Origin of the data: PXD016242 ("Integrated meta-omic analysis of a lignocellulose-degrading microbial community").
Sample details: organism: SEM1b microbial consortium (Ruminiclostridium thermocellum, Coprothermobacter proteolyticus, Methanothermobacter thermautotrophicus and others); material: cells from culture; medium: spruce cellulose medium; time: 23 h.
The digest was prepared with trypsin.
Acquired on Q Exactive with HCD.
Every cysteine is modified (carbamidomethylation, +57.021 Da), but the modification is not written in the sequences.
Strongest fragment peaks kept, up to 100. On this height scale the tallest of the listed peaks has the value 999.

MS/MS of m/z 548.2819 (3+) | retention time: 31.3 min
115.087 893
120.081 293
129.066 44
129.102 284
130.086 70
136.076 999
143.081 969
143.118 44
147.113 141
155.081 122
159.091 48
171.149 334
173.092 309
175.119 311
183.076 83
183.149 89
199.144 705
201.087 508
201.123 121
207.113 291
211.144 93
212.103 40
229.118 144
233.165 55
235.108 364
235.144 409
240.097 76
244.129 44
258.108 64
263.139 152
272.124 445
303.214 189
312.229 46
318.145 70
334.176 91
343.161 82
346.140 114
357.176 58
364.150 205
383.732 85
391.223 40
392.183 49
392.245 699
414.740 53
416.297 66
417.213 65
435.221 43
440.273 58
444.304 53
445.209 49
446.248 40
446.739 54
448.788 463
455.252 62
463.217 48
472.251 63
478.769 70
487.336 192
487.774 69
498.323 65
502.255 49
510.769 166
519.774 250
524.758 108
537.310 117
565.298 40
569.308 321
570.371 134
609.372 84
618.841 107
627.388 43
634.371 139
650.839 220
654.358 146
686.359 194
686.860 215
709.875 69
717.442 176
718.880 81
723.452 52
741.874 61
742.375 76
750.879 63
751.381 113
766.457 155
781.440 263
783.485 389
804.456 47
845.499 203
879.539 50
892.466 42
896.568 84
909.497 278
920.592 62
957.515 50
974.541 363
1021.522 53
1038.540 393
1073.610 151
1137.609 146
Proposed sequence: AAEAYVEQFM(+15.99)ALRK
Match confidence: 99%
Modified residues: oxidation on M10; Molecular formula: C73H115N19O22S; Error: +3.3 ppm; Backbone bonds with an ion: 12 of 13; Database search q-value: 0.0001
Annotated peaks:
m/z 115.087: a2
m/z 120.081: imm(F)
m/z 129.102: y1-H2O
m/z 130.086: y1-NH3
m/z 136.076: imm(Y)
m/z 143.081: b2
m/z 147.113: y1
m/z 173.092: internal-AE-CO
m/z 183.076: internal-AE-H2O
m/z 201.087: internal-AE
m/z 201.123: internal-VE-CO
m/z 207.113: internal-AY-CO
m/z 229.118: internal-VE
m/z 235.108: internal-AY
m/z 235.144: internal-YV-CO
m/z 240.097: internal-EQ-H2O
m/z 244.129: a3
m/z 258.108: internal-EQ
m/z 263.139: internal-YV
m/z 272.124: b3
m/z 303.214: y2
m/z 334.176: internal-AYV
m/z 343.161: b4
m/z 346.140: internal-EAY-H2O
m/z 357.176: internal-VEQ
m/z 364.150: internal-EAY
m/z 391.223: y6^2+
m/z 392.183: internal-YVE
m/z 416.297: y3
m/z 446.739: y7-NH3^2+
m/z 455.252: y7^2+
m/z 463.217: internal-EAYV
m/z 487.336: y4
m/z 487.774: y8-CH4SO^2+
m/z 510.769: y8-H2O^2+
m/z 519.774: y8^2+
m/z 537.310: y9-CH4SO^2+
m/z 569.308: y9^2+
m/z 570.371: y5-CH4SO
m/z 618.841: y10-CH4SO^2+
m/z 634.371: y5
m/z 650.839: y10^2+
m/z 654.358: y11-CH4SO^2+
m/z 686.359: y11^2+
m/z 686.860: y11^2+ isotope
m/z 717.442: y6-CH4SO
m/z 718.880: y12-CH4SO^2+
m/z 741.874: y12-H2O^2+
m/z 742.375: y12-H2O^2+ isotope
m/z 750.879: y12^2+
m/z 751.381: y12^2+ isotope
m/z 781.440: y6
m/z 845.499: y7-CH4SO
m/z 892.466: y7-NH3
m/z 909.497: y7
m/z 974.541: y8-CH4SO
m/z 1021.522: y8-NH3
m/z 1038.540: y8
m/z 1073.610: y9-CH4SO
m/z 1137.609: y9